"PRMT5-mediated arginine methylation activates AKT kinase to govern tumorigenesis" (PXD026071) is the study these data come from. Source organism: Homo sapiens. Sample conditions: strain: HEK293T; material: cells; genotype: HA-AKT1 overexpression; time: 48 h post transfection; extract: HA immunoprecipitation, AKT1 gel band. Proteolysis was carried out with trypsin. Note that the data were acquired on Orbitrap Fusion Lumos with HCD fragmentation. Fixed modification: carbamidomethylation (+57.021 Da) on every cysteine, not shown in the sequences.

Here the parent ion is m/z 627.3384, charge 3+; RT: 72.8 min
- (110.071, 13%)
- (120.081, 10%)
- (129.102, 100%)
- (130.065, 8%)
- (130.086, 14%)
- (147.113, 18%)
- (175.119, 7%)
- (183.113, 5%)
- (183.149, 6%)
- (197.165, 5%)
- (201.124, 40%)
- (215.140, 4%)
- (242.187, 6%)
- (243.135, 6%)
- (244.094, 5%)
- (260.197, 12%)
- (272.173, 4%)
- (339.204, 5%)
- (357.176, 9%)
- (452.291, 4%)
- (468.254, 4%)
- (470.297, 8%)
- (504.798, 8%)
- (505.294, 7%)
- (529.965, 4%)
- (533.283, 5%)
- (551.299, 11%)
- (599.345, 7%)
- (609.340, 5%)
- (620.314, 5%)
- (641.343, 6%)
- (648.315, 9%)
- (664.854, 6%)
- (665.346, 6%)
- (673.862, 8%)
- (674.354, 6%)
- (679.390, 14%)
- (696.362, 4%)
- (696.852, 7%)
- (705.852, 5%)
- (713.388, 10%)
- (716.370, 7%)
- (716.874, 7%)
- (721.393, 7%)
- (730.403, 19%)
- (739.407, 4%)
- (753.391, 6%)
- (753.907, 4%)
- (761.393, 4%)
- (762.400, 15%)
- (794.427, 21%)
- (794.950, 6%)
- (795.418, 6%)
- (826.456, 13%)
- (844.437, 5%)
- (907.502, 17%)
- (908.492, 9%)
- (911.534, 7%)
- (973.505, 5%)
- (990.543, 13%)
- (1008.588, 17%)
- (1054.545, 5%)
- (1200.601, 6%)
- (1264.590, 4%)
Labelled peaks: [(147.113, "y1"), (260.197, "y2"), (551.299, "y5"), (679.390, "y6"), (794.427, "y7"), (907.502, "y8"), (1054.545, "y9"), (641.343, "y11(2+)"), (705.852, "y12(2+)"), (762.400, "y13(2+)"), (470.297, "b4"), (599.345, "b5"), (713.388, "b6"), (826.456, "b7"), (973.505, "b8"), (665.346, "b11(2+)"), (129.102, "y1-H2O"), (130.086, "y1-NH3"), (242.187, "y2-H2O"), (533.283, "y5-H2O"), (990.543, "y9-CH4SO"), (609.340, "y11-CH4SO(2+)"), (673.862, "y12-CH4SO(2+)"), (696.852, "y12-H2O(2+)"), (730.403, "y13-CH4SO(2+)"), (753.391, "y13-H2O(2+)"), (339.204, "b3-H2O"), (452.291, "b4-H2O"), (696.362, "b6-NH3"), (201.124, "a2"), (215.140, "internal LE-CO"), (243.135, "internal LE"), (244.094, "internal EN"), (357.176, "internal LEN"), (110.071, "H immonium")]
Candidate sequences: {"DIKLENLM[Oxidation]LDKD[Dehydrated]GHIK": "45%", "DLKLENLM[Oxidation]LDKD[Dehydrated]GHIK": "45%"}